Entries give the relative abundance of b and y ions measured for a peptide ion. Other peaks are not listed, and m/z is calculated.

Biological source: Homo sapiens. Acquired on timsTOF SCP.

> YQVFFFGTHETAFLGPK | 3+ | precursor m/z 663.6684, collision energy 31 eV
[1100.573,19] <y10>
[999.526,17] <y9>
[862.467,27] <y8>
[849.438,100] <y15^2>
[799.904,50] <y14^2>
[726.370,37] <y13^2>
[685.334,30] <b5>
[652.835,39] <y12^2>
[579.301,40] <y11^2>
[561.340,30] <y5>
[538.266,19] <b4>
[500.267,27] <y9^2>
[414.271,30] <y4>
[391.198,84] <b3>
[301.187,29] <y3>
[292.129,70] <b2>

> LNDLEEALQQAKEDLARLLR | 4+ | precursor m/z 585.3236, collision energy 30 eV
[998.563,68] <y17^2>
[942.021,66] <y16^2>
[877.500,79] <y15^2>
[812.978,88] <y14^2>
[777.460,73] <y13^2>
[720.918,88] <y12^2>
[656.888,72] <y11^2>
[592.859,81] <y10^2>
[585.288,47] <b5>
[493.293,36] <y8^2>
[456.245,46] <b4>
[371.258,100] <y6^2>
[343.161,88] <b3>

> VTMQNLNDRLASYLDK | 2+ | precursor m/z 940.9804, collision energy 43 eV
[1343.674,30] <b12>
[1194.611,34] <y10>
[1185.604,30] <b10>
[1080.568,50] <y9>
[916.419,50] <b8>
[696.356,23] <y6>
[687.349,60] <b6>
[625.319,70] <y5>
[574.265,100] <b5>
[538.287,44] <y4>
[460.222,43] <b4>
[375.224,54] <y3>
[262.140,91] <y2>

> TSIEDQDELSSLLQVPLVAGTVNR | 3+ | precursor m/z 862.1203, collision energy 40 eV
[1266.753,49] <y12>
[1205.517,55] <b11>
[1153.669,84] <y11>
[1031.453,30] <b9>
[1025.610,57] <y10>
[926.542,71] <y9>
[918.369,56] <b8>
[789.326,44] <b7>
[716.405,48] <y7>
[674.299,40] <b6>
[617.337,35] <y6>
[546.299,36] <y5>
[546.241,31] <b5>
[513.309,69] <y10^2>
[489.278,54] <y4>
[463.775,100] <y9^2>
[388.230,49] <y3>
[289.162,69] <y2>

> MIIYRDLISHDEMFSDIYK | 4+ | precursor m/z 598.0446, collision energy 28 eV
[903.428,44] <y7>
[799.382,41] <y13^2>
[772.388,41] <y6>
[743.872,63] <b12^2>
[742.840,69] <y12^2>
[679.350,100] <b11^2>
[677.380,6] <b5>
[642.782,99] <y10^2>
[625.319,48] <y5>
[538.287,51] <y4>
[423.260,59] <y3>
[358.216,36] <b3>
[245.132,72] <b2>

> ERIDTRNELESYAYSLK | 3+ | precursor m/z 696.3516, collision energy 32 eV
[914.429,73] <b15^2>
[901.452,73] <y15^2>
[831.425,71] <y7>
[789.381,79] <b13^2>
[787.396,100] <y13^2>
[753.863,80] <b12^2>
[672.331,66] <b11^2>
[514.262,52] <b4>
[507.752,80] <b8^2>
[347.229,87] <y3>

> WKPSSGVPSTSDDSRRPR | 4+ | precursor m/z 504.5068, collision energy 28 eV
[1114.553,14] <b11>
[850.919,40] <y16^2>
[802.393,16] <y15^2>
[794.374,31] <b15^2>
[758.877,40] <y14^2>
[742.388,33] <b7>
[671.406,6] <y5>
[643.320,22] <b6>
[637.316,100] <y11^2>
[615.293,33] <b12^2>
[588.789,41] <y10^2>
[586.298,14] <b5>
[557.780,21] <b11^2>
[545.273,48] <y9^2>
[499.266,21] <b4>
[494.750,37] <y8^2>
[451.234,25] <y7^2>
[428.273,11] <y3>
[393.720,40] <y6^2>
[336.207,81] <y5^2>
[315.182,25] <b2>
[272.172,34] <y2>

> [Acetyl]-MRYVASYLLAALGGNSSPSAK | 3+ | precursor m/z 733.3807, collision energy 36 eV
[1026.508,25] <b8>
[917.469,37] <y10>
[804.385,42] <y9>
[750.360,6] <b6>
[724.891,69] <y15^2>
[697.879,73] <b12^2>
[605.818,100] <b10^2>
[513.758,69] <b8^2>
[459.238,40] <y10^2>

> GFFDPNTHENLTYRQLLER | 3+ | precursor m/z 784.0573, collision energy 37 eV
[1073.537,63] <y17^2>
[1000.003,29] <y16^2>
[967.463,45] <b16^2>
[942.490,58] <y15^2>
[893.963,99] <y14^2>
[836.942,85] <y13^2>
[786.418,53] <y12^2>
[779.336,55] <b7>
[717.889,100] <y11^2>
[580.244,78] <b10^2>
[564.245,41] <b5>
[467.193,57] <b4>
[352.166,61] <b3>

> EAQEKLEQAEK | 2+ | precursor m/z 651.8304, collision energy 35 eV
[1156.548,45] <b10>
[1027.505,49] <b9>
[974.515,33] <y8>
[956.468,32] <b8>
[845.473,54] <y7>
[828.410,53] <b7>
[717.378,75] <y6>
[699.367,67] <b6>
[604.294,48] <y5>
[586.283,69] <b5>
[475.251,100] <y4>
[458.188,59] <b4>
[347.193,86] <y3>
[329.146,82] <b3>
[276.155,39] <y2>

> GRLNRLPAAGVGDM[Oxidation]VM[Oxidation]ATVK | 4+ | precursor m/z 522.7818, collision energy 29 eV
[664.370,62] <y6>
[639.357,39] <b13^2>
[581.844,95] <b12^2>
[565.301,35] <y5>
[553.333,67] <b11^2>
[503.799,100] <b10^2>
[418.266,69] <y4>
[347.229,43] <y3>
[246.181,43] <y2>

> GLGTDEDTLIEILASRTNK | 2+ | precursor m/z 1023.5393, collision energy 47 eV
[1358.800,58] <y12>
[1144.668,62] <y10>
[1031.584,68] <y9>
[902.542,45] <y8>
[902.410,48] <b9>
[789.458,49] <y7>
[688.278,63] <b7>
[676.374,42] <y6>
[605.337,57] <y5>
[573.251,100] <b6>
[518.305,84] <y4>
[444.209,32] <b5>
[362.203,63] <y3>

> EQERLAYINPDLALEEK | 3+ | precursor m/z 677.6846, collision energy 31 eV
[1117.564,25] <b9>
[1028.526,24] <y9>
[1003.521,27] <b8>
[914.483,56] <y8>
[890.437,43] <b7>
[887.473,42] <y15^2>
[817.430,30] <y7>
[727.373,45] <b6>
[702.403,52] <y6>
[589.319,25] <y5>
[571.309,44] <y10^2>
[559.285,46] <b9^2>
[518.282,43] <y4>
[514.767,75] <y9^2>
[502.264,52] <b8^2>
[457.745,99] <y8^2>
[445.722,100] <b7^2>
[405.198,48] <y3>

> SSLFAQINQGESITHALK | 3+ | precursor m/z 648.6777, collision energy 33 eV
[1197.622,31] <y11>
[955.521,56] <y9>
[899.460,43] <b17^2>
[898.499,47] <y8>
[828.939,56] <y15^2>
[769.457,62] <y7>
[755.405,100] <y14^2>
[682.425,26] <y6>
[599.315,69] <y11^2>
[569.341,31] <y5>
[542.293,65] <y10^2>
[468.293,77] <y4>
[331.234,68] <y3>
[260.197,63] <y2>